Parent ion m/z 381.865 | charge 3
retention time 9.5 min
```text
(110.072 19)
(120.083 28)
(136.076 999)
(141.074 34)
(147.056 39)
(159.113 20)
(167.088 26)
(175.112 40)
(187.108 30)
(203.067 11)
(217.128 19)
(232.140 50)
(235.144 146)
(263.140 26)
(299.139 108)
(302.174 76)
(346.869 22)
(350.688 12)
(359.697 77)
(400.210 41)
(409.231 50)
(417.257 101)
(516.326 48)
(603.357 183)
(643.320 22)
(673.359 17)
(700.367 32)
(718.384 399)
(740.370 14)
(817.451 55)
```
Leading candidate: YYVDSVK[+57.0215]GR - medium, 75% or none of these - very low, 25%
Precursor neutral mass: 1142.573 Da
Matched peaks:
232.140 → y2
417.257 → y3
516.326 → y4
603.357 → y5
718.384 → y6
359.697 → y6++
817.451 → y7
409.231 → y7++
700.367 → y6-H2O
350.688 → y6-H2O++
299.139 → a2
159.113 → internal SV-CO
187.108 → internal SV
203.067 → internal DS
235.144 → internal YV-CO
263.140 → internal YV
136.076 → imm Y

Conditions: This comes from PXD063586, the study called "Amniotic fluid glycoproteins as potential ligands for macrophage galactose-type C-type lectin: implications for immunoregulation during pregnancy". Derived from Homo sapiens. Experimental condition: material: amniotic fluid. The enzyme used for digestion was trypsin. The instrument used was Orbitrap Exploris 480.